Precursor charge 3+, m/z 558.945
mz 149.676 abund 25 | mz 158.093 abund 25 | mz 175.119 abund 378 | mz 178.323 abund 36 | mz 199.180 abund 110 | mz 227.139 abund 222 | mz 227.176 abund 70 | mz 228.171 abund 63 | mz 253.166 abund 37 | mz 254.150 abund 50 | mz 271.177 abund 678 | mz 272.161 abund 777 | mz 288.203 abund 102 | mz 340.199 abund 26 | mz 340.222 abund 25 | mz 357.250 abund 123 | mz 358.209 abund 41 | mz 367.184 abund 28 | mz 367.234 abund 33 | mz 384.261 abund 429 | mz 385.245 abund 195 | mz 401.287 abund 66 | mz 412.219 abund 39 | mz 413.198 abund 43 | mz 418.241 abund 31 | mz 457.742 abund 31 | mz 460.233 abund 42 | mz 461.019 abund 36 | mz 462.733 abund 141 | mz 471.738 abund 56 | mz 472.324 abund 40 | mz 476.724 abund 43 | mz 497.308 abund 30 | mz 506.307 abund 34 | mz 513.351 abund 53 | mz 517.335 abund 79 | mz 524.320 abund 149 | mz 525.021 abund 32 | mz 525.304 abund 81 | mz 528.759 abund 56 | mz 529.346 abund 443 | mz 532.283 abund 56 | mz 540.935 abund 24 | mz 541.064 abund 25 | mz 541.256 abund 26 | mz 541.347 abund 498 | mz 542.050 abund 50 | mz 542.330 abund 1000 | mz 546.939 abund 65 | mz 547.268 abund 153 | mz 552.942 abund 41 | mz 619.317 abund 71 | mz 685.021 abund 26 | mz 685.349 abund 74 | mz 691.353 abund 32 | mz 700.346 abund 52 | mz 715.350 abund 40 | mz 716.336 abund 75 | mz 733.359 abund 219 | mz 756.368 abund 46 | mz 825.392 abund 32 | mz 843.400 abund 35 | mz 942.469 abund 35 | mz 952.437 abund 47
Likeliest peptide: GHVAYVESVNSNGSVR - secure
Modifications: none
Molecular formula: C70H111N23O25
Monoisotopic mass: 1673.8121 Da
Intensity explained: 19%
Cleavages seen: 7 of 15
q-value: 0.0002
Interpreted peaks:
mz 149.676 abund 25 <unknown> | mz 158.093 abund 25 <y1-NH3> | mz 175.119 abund 378 <y1> | mz 178.323 abund 36 <unknown> | mz 199.180 abund 110 <unknown> | mz 227.139 abund 222 <unknown> | mz 227.176 abund 70 <unknown> | mz 228.171 abund 63 <unknown> | mz 253.166 abund 37 <unknown> | mz 254.150 abund 50 <unknown> | mz 271.177 abund 678 <unknown> | mz 272.161 abund 777 <unknown> | mz 288.203 abund 102 <unknown> | mz 340.199 abund 26 <unknown> | mz 340.222 abund 25 <unknown> | mz 357.250 abund 123 <unknown> | mz 358.209 abund 41 <unknown> | mz 367.184 abund 28 <y7++> | mz 367.234 abund 33 <unknown> | mz 384.261 abund 429 <unknown> | mz 385.245 abund 195 <unknown> | mz 401.287 abund 66 <unknown> | mz 412.219 abund 39 <unknown> | mz 413.198 abund 43 <b8-H2O++> | mz 418.241 abund 31 <y4> | mz 457.742 abund 31 <unknown> | mz 460.233 abund 42 <y9++> | mz 461.019 abund 36 <unknown> | mz 462.733 abund 141 <b9-H2O++> | mz 471.738 abund 56 <b9++> | mz 472.324 abund 40 <unknown> | mz 476.724 abund 43 <unknown> | mz 497.308 abund 30 <unknown> | mz 506.307 abund 34 <unknown> | mz 513.351 abund 53 <unknown> | mz 517.335 abund 79 <unknown> | mz 524.320 abund 149 <unknown> | mz 525.021 abund 32 <unknown> | mz 525.304 abund 81 <unknown> | mz 528.759 abund 56 <b10++> | mz 529.346 abund 443 <unknown> | mz 532.283 abund 56 <y5> | mz 540.935 abund 24 <unknown> | mz 541.064 abund 25 <unknown> | mz 541.256 abund 26 <unknown> | mz 541.347 abund 498 <unknown> | mz 542.050 abund 50 <unknown> | mz 542.330 abund 1000 <unknown> | mz 546.939 abund 65 <unknown> | mz 547.268 abund 153 <unknown> | mz 552.942 abund 41 <precursor-H2O+++> | mz 619.317 abund 71 <y6> | mz 685.021 abund 26 <unknown> | mz 685.349 abund 74 <unknown> | mz 691.353 abund 32 <unknown> | mz 700.346 abund 52 <unknown> | mz 715.350 abund 40 <y7-H2O> | mz 716.336 abund 75 <y7-NH3> | mz 733.359 abund 219 <y7> | mz 756.368 abund 46 <b7> | mz 825.392 abund 32 <b8-H2O> | mz 843.400 abund 35 <b8> | mz 942.469 abund 35 <b9> | mz 952.437 abund 47 <unknown>

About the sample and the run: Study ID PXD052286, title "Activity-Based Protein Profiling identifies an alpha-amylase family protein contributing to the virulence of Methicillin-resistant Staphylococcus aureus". Organism(s): Staphylococcus aureus. Enzyme used for proteolysis: trypsin. These are CID spectra acquired on LTQ Orbitrap.